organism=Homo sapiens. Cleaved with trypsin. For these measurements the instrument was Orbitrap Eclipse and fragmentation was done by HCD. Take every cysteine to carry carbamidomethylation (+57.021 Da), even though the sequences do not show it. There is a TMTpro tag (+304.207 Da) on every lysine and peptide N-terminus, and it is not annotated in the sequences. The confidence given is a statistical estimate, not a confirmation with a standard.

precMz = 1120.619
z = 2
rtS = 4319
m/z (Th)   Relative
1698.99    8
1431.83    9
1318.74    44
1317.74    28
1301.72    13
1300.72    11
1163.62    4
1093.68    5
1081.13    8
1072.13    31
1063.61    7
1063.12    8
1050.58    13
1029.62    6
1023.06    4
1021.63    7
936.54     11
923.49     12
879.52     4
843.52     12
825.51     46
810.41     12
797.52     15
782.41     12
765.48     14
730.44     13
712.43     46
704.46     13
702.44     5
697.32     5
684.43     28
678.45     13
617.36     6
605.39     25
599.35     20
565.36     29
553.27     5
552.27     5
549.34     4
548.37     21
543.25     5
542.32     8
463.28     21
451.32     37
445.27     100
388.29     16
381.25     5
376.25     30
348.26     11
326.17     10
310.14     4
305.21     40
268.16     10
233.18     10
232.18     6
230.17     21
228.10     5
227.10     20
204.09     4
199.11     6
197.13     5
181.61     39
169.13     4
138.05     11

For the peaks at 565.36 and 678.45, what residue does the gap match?
Gap 113.09: leucine or isoleucine (L/I), residue mass 113.08.

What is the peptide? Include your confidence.
AS[+79.9663]PGLLPVANGNSLNK
Conf.: 0.99

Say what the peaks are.
internal PV-28 = 169.13; internal PV = 197.13; internal PGL = 268.16; intact tag = 305.21; a1 = 348.26; b1 = 376.25; internal PGLL = 381.25; b2-98 = 445.27; y1 = 451.32; b3-98 = 542.32; b2 = 543.25; internal PVANGN = 553.27; y2 = 565.36; b4-98 = 599.35; y3 = 678.45; b4 = 697.32; b5-98 = 712.43; y4 = 765.48; a5 = 782.41; b5 = 810.41; b6-98 = 825.51; y5 = 879.52; b6 = 923.49; y6 = 936.54; b8-98 = 1021.63; y7 = 1050.58; y10-17 = 1300.72; y10-17 isotope = 1301.72; y10 = 1317.74; y10 isotope = 1318.74

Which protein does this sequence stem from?
Myocyte-specific enhancer factor 2D (MEF2D, Q14814), residues 230 to 245.

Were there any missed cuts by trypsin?
None.

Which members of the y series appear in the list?
y1, y2, y3, y4, y5, y6, y7 and y10.